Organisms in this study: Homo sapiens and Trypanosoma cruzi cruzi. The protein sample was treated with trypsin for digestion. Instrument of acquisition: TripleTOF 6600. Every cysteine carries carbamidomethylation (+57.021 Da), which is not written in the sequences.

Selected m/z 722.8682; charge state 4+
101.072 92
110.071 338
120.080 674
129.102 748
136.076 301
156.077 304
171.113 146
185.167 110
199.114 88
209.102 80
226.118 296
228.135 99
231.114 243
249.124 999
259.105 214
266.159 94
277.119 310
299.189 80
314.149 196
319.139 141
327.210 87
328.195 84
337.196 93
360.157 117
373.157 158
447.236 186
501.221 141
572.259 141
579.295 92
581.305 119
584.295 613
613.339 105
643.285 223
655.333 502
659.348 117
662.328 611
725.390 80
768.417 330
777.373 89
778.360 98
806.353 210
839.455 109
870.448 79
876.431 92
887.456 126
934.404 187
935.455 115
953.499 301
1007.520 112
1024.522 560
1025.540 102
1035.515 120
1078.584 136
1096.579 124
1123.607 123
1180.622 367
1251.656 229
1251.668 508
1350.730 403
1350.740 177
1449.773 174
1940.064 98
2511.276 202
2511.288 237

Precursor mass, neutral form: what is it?
2887.444 Da, calculated as (m/z − 1.00728) × 4.

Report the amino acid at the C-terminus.
Histidine [H].

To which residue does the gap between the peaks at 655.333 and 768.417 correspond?
Here the gap is 113.084, a match for leucine or isoleucine (L/I) with its residue mass of 113.084.

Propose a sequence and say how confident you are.
EFTPQM(ox)QAAYQKVVAGVANALAHKYH (prob. 99%)

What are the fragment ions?
a2 249.124, Imm-F 120.080, y4 584.295, y9 1024.522, y5 655.333, y13 1350.730, y11 1180.622, Imm-H 110.071, y6 768.417, b2 277.119, y1 156.077, y8 953.499, Imm-Y 136.076, int PQ 226.118, y23 2511.288, y12 1251.656, int PQM(ox)QAA 643.285, b2-H2O 259.105, y3 447.236, int PQM(ox) 373.157, int VA 171.113, y2 319.139, y10 1123.607, b3-H2O 360.157, y9-NH3 1007.520, y7 839.455, int VAG 228.135, y18 1940.064, int HK 266.159, int AHK 337.196, Imm-Q 101.072, int AH 209.102

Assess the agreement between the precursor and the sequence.
theoretical_mz=722.8683; error=-0.1 ppm.

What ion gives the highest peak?
Ion a2 is the peak at m/z 249.124: the first 2 residues (EF), charge 1+, minus CO.

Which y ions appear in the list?
y1, y2, y3, y4, y5, y6, y7, y8, y9, y10, y11, y12, y13, y18 and y23.